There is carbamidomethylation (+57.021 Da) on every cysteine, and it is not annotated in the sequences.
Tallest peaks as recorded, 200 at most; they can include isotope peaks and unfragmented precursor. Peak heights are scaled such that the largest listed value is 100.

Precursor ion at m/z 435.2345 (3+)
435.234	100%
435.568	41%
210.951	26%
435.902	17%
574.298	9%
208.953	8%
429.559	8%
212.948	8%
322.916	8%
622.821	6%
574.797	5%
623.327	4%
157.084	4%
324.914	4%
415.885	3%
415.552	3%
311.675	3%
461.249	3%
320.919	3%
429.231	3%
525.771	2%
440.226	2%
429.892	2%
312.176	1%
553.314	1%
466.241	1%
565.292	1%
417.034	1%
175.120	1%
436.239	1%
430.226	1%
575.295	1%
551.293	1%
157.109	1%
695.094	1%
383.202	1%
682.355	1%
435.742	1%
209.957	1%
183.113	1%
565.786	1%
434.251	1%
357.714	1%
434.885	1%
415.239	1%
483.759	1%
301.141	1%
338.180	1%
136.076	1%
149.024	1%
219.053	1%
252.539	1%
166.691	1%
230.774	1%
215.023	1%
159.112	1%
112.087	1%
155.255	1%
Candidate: RPEGIERQYR, 99%
Chemical formula: C55H90N20O17; Calculated mass: 1302.6793 Da; Mass error: +1.8 ppm; From protein: STING ER exit protein (STEEP1, Q9H5V9); Taxon: Homo sapiens; Observed mass: 1302.682 Da
Peak identities:
112.087 → immonium R-NH3
136.076 → immonium Y
157.109 → y1-H2O
175.120 → y1
311.675 → y4²⁺
312.176 → y4²⁺ isotope
338.180 → y2
383.202 → b3
429.231 → parent-H2O³⁺
429.559 → parent-NH3³⁺
429.892 → parent-NH3³⁺ isotope
430.226 → parent-NH3³⁺ 2nd isotope
435.234 → parent³⁺
435.568 → parent³⁺ isotope
435.902 → parent³⁺ 2nd isotope
436.239 → parent³⁺ 3rd isotope
440.226 → b4
461.249 → y7²⁺
466.241 → y3
483.759 → b8²⁺
525.771 → y8²⁺
553.314 → b5
565.292 → b9²⁺
565.786 → y9-NH3²⁺
574.298 → y9²⁺
574.797 → y9²⁺ isotope
575.295 → y9²⁺ 2nd isotope
682.355 → b6

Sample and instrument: Sample organism: Homo sapiens. Cleaved with trypsin. Peptides were fragmented with HCD.